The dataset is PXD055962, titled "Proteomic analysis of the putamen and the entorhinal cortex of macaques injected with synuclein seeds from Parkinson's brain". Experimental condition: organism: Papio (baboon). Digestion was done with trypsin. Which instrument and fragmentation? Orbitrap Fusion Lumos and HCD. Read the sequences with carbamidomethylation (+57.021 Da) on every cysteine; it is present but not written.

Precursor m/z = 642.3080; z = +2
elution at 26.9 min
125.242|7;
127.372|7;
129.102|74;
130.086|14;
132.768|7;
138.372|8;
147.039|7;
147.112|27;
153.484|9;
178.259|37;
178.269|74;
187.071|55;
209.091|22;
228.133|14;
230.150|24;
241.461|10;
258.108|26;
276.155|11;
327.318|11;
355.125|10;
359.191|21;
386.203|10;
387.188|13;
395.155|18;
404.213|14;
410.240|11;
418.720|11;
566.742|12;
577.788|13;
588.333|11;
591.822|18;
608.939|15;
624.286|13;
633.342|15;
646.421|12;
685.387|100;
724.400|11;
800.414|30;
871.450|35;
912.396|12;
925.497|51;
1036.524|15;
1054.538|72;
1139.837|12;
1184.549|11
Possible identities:
1) EPGEADPAIQEK: firm, 99%
PTMs: none; Precursor mass error: -2.1 ppm; Share of listed intensity explained: 42%; Backbone bonds with an ion: 8 of 11; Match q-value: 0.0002; Protein: Tubulin-specific chaperone D (TBCD, A0A096NTQ7); Residues: 744-755; Order not shown by the fragments: P2-E4, A8-I9
Interpreted peaks:
y1-H2O+: 129.102
y1-NH3+: 130.086
y1+: 147.112
b2-H2O+: 209.091
GEA internal: 258.108
y2+: 276.155
y3-H2O+: 386.203
y3-NH3+: 387.188
b4-H2O+: 395.155
y3+: 404.213
PAIQ internal: 410.240
y11++: 577.788
y5+: 588.333
y6+: 685.387
y7+: 800.414
y8+: 871.450